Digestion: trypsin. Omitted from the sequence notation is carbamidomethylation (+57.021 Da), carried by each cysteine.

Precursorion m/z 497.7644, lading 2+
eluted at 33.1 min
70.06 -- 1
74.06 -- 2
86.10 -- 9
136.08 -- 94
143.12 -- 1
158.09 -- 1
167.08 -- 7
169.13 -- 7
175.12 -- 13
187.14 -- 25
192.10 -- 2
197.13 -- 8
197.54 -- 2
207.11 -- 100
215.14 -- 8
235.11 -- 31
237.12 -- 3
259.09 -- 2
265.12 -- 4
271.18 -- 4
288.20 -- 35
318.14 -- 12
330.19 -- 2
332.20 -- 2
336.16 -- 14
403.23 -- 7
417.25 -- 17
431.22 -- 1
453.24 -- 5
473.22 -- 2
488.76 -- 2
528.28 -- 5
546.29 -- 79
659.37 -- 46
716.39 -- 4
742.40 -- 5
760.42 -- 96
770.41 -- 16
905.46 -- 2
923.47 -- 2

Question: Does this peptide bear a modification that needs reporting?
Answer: No reportable modification.

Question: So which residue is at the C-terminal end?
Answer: Arginine (R).

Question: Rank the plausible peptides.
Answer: AYTIEEIR (prob. 0.99)

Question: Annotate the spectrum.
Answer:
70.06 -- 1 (unknown)
74.06 -- 2 (imm. T)
86.10 -- 9 (imm. L/I)
136.08 -- 94 (imm. Y)
143.12 -- 1 (unknown)
158.09 -- 1 (y1-NH3)
167.08 -- 7 (unknown)
169.13 -- 7 (unknown)
175.12 -- 13 (y1)
187.14 -- 25 (internal TI-CO)
192.10 -- 2 (unknown)
197.13 -- 8 (internal TI-H2O)
197.54 -- 2 (unknown)
207.11 -- 100 (a2)
215.14 -- 8 (internal TI)
235.11 -- 31 (b2)
237.12 -- 3 (internal YT-CO)
259.09 -- 2 (internal EE)
265.12 -- 4 (internal YT)
271.18 -- 4 (y2-NH3)
288.20 -- 35 (y2)
318.14 -- 12 (b3-H2O)
330.19 -- 2 (y5^2+)
332.20 -- 2 (unknown)
336.16 -- 14 (b3)
403.23 -- 7 (unknown)
417.25 -- 17 (y3)
431.22 -- 1 (b4-H2O)
453.24 -- 5 (y7-H2O^2+)
473.22 -- 2 (internal TIEE)
488.76 -- 2 (precursor-H2O^2+)
528.28 -- 5 (y4-H2O)
546.29 -- 79 (y4)
659.37 -- 46 (y5)
716.39 -- 4 (unknown)
742.40 -- 5 (y6-H2O)
760.42 -- 96 (y6)
770.41 -- 16 (unknown)
905.46 -- 2 (y7-H2O)
923.47 -- 2 (unknown)